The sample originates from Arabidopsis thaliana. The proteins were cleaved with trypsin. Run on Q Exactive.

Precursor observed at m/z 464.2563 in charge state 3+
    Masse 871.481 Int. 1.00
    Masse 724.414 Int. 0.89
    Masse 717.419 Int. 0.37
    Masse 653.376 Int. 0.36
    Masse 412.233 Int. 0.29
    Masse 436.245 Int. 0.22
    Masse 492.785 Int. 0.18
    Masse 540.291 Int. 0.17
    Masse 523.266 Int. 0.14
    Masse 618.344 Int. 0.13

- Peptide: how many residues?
  Peptide length = 13 residues.

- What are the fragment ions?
    412.233 y4
  540.291 y5
  653.376 y6
  724.414 y7
  871.481 y8
  436.245 y8^2
  492.785 y9^2
  523.266 y5-NH3

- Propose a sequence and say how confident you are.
  SVGYLFAIQHGAK (near certain)

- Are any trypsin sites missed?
  None were missed.